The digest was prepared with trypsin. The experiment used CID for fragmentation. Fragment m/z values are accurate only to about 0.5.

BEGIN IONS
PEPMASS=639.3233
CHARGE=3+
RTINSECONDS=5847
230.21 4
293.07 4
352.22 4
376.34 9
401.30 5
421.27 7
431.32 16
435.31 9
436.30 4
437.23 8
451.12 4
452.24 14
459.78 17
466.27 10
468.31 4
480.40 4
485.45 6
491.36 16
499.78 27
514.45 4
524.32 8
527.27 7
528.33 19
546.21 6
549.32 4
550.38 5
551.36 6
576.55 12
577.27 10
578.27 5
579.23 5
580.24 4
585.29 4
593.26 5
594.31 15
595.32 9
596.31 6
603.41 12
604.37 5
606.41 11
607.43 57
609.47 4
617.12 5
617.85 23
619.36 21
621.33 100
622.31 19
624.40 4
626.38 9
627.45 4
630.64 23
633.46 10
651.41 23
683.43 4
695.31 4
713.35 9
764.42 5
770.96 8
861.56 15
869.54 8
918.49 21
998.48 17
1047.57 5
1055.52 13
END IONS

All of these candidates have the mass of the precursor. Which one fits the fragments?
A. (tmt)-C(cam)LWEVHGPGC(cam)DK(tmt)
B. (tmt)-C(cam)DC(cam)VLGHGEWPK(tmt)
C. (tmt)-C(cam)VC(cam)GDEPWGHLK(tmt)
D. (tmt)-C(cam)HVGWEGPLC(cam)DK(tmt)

Candidate D, (tmt)-C(cam)HVGWEGPLC(cam)DK(tmt). Counting the matched b and y ions gives 11 for A, 6 for B, 7 for C and 25 for D.

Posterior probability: 99%
Peak assignments: 499.78 (b6++), 651.41 (y3), 918.49 (y6), 528.33 (b7++), 998.48 (b6), 459.78 (y6++), 491.36 (y2), 431.32 (y5++), 861.56 (y5), 1055.52 (b7), 577.27 (b8++), 376.34 (y1), 626.38 (b3), 713.35 (b10++), 435.31 (b5++), 770.96 (b11++), 869.54 (b5), 524.32 (y7++), 527.27 (b2), 1047.57 (y7), 683.43 (b4), 627.45 (b3 13C), 695.31 (y10++), 624.40 (b9-H2O++)